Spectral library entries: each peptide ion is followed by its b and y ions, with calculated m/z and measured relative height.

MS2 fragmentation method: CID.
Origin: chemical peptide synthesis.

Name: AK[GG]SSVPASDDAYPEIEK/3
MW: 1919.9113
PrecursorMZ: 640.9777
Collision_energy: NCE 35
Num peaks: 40
276.155 4 y(2)
308.171 7 y(5)^2+
314.182 4 b(2)
342.687 3 b(6)^2+
378.206 2 b(7)^2+
389.239 8 y(3)
401.214 1 b(3)
421.722 7 b(8)^2+
425.221 2 y(7)^2+
479.235 5 b(9)^2+
482.735 2 y(8)^2+
488.246 1 b(4)
518.282 4 y(4)
536.749 18 b(10)^2+
540.248 5 y(9)^2+
572.267 29 b(11)^2+
583.764 11 y(10)^2+
587.315 63 b(5)
615.335 100 y(5)
619.283 4 y(11)^2+
653.799 11 b(12)^2+
667.809 37 y(12)^2+
684.367 2 b(6)
702.326 6 b(13)^2+
717.343 2 y(13)^2+
755.405 11 b(7)
766.847 4 b(14)^2+
778.398 50 y(6)
804.375 5 y(15)^2+
823.389 8 b(15)^2+
842.437 5 b(8)
849.435 19 y(7)
887.910 3 b(16)^2+
957.464 2 b(9)
964.462 7 y(8)
1072.491 2 b(10)
1079.489 3 y(9)
1143.528 4 b(11)
1166.521 2 y(10)
1306.591 1 b(12)

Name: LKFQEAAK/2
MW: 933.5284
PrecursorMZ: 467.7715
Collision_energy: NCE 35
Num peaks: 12
147.113 2 y(1)
242.186 14 b(2)
289.187 4 y(3)
389.255 3 b(3)
411.229 24 y(7)^2+
418.230 3 y(4)
546.288 7 y(5)
646.356 3 b(5)
693.357 100 y(6)
717.393 1 b(6)
788.430 5 b(7)
821.452 2 y(7)

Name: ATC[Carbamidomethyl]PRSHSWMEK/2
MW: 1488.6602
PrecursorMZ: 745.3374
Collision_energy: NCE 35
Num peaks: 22
276.155 9 y(2)
405.687 2 b(7)^2+
407.196 18 y(3)
449.203 6 b(8)^2+
542.243 30 b(9)^2+
579.280 15 y(9)^2+
586.277 15 b(5)
593.275 23 y(4)
607.763 21 b(10)^2+
659.295 35 y(10)^2+
672.285 100 b(11)^2+
673.309 30 b(6)
680.307 32 y(5)
709.819 12 y(11)^2+
810.368 32 b(7)
817.366 3 y(6)
897.400 24 b(8)
904.398 9 y(7)
1083.479 32 b(9)
1157.552 17 y(9)
1214.519 36 b(10)
1343.562 15 b(11)

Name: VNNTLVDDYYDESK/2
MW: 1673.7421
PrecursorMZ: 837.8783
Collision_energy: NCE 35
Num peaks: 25
328.162 2 b(3)
363.187 4 y(3)
429.209 7 b(4)
460.188 1 y(7)^2+
478.214 8 y(4)
517.701 1 y(8)^2+
542.293 19 b(5)
623.777 9 y(10)^2+
641.278 26 y(5)
674.301 1 y(11)^2+
731.323 11 y(12)^2+
756.389 7 b(7)
788.344 12 y(13)^2+
804.341 16 y(6)
871.416 4 b(8)
919.368 17 y(7)
1034.395 82 y(8)
1133.463 100 y(9)
1197.542 4 b(10)
1246.547 28 y(10)
1312.569 5 b(11)
1347.595 10 y(11)
1441.612 4 b(12)
1461.638 7 y(12)
1528.644 3 b(13)

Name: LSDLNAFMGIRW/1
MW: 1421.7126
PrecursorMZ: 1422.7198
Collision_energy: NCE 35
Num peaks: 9
761.383 1 b(7)
809.413 2 y(6)
880.450 2 y(7)
949.445 1 b(9)
994.493 2 y(8)
1062.529 1 b(10)
1107.577 100 y(9)
1218.630 18 b(11)
1222.604 7 y(10)

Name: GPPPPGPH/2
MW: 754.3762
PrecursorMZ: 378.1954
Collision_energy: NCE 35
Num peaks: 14
155.081 10 b(2)
156.077 7 y(1)
252.134 4 b(3)
253.130 4 y(2)
301.158 100 y(6)^2+
310.151 2 y(3)
349.187 10 b(4)
349.685 3 y(7)^2+
407.204 12 y(4)
446.240 3 b(5)
503.261 3 b(6)
504.257 12 y(5)
600.314 3 b(7)
601.309 17 y(6)

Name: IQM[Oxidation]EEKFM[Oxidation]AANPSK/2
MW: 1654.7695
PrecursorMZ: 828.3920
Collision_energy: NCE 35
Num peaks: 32
234.145 2 y(2)
242.150 9 b(2)
331.198 97 y(3)
389.185 9 b(3)
445.241 45 y(4)
516.278 18 y(5)
518.228 12 b(4)
535.238 2 b(8)^2+
569.782 2 y(10)^2+
570.757 5 b(9)^2+
587.315 38 y(6)
606.275 3 b(10)^2+
634.303 3 y(11)^2+
647.271 26 b(5)
663.297 12 b(11)^2+
707.821 95 y(12)^2+
711.823 8 b(12)^2+
734.350 34 y(7)
755.339 21 b(13)^2+
771.850 18 y(13)^2+
775.365 30 b(6)
881.419 67 y(8)
922.434 22 b(7)
1009.514 63 y(9)
1069.469 22 b(8)
1138.556 35 y(10)
1140.506 15 b(9)
1211.543 37 b(10)
1267.599 31 y(11)
1325.586 100 b(11)
1414.634 29 y(12)
1509.671 3 b(13)

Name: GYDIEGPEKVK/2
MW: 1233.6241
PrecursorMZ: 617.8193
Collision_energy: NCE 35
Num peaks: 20
221.092 9 b(2)
246.181 4 y(2)
336.119 42 b(3)
374.276 7 y(3)
393.721 1 y(7)^2+
449.203 7 b(4)
450.263 25 y(8)^2+
503.319 2 y(4)
507.777 37 y(9)^2+
578.246 15 b(5)
589.309 6 y(10)^2+
600.372 27 y(5)
635.267 2 b(6)
657.393 100 y(6)
786.436 68 y(7)
861.362 5 b(8)
899.520 21 y(8)
989.457 6 b(9)
1014.547 18 y(9)
1088.526 25 b(10)

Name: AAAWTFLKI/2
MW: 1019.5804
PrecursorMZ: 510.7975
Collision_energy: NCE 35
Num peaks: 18
214.119 7 b(3)
260.197 24 y(2)
260.678 4 y(4)^2+
373.281 8 y(3)
400.198 25 b(4)
404.242 3 y(6)^2+
439.760 22 y(7)^2+
445.250 100 b(8)^2+
475.279 9 y(8)^2+
501.246 45 b(5)
520.349 11 y(4)
621.397 38 y(5)
648.314 13 b(6)
761.398 88 b(7)
807.476 24 y(6)
878.513 37 y(7)
889.493 56 b(8)
949.551 1 y(8)

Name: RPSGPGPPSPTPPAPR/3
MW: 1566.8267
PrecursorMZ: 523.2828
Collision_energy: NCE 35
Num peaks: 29
254.161 15 b(2)
269.161 100 y(5)^2+
272.172 4 y(2)
276.648 4 b(6)^2+
325.174 44 b(7)^2+
368.211 75 y(7)^2+
373.701 23 b(8)^2+
398.215 2 b(4)
417.217 90 b(9)^2+
440.262 27 y(4)
460.253 8 y(9)^2+
465.743 8 b(10)^2+
495.267 2 b(5)
508.780 33 y(10)^2+
516.267 96 b(11)^2+
537.314 92 y(5)
552.289 44 b(6)
564.793 12 b(12)^2+
585.817 2 y(12)^2+
638.362 19 y(6)
648.838 19 b(14)^2+
649.342 17 b(7)
657.844 15 y(14)^2+
697.365 6 b(15)^2+
735.415 48 y(7)
822.447 10 y(8)
833.426 71 b(9)
919.500 21 y(9)
1031.527 21 b(11)